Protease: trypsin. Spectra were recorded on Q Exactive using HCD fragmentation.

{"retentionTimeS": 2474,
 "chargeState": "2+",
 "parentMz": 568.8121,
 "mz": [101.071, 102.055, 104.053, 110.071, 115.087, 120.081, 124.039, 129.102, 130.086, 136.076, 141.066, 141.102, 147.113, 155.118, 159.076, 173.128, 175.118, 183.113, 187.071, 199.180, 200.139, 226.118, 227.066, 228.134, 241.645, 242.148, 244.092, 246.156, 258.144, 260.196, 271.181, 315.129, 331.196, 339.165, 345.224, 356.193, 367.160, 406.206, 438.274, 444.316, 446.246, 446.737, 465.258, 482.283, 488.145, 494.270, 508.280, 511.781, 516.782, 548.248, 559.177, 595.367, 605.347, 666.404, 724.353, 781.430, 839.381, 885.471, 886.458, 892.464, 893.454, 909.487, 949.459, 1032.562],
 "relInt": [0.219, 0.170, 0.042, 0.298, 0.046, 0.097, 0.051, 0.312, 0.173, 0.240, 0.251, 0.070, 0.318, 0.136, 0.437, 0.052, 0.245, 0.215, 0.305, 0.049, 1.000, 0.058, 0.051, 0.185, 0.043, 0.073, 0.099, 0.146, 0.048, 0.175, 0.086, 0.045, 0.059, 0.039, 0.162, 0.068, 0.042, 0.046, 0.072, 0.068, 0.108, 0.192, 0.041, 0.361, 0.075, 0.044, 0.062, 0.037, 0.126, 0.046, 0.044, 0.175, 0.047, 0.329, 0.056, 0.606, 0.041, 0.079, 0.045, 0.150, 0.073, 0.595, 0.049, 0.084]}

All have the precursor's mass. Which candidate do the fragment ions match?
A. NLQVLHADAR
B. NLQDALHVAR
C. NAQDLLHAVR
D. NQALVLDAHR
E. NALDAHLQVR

The peptide is NLQDALHVAR (B). Tally of matched b and y ions: 8 for A, 10 for B, 5 for C, 2 for D and 2 for E.

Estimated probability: 99%
Peak annotations: y_1 +R (175.118), y_2 +A (246.156), y_3 +V (345.224), y_4 +H (482.283), y_5 +L (595.367), y_6 +A (666.404), y_7 +D (781.430), y_8 +Q (909.487), b_2 +NL (228.134), b_3 +Q (356.193), y_4-NH3 (465.258), y_8-NH3 (892.464), y_8-NH3++ (446.737), b_3-NH3 (339.165), a_2 (200.139), int(DA-CO) (159.076), int(DA) (187.071), int(LQ) (242.148), int(QD) (244.092), int(QDA) (315.129), imm Q (101.071), imm H (110.071)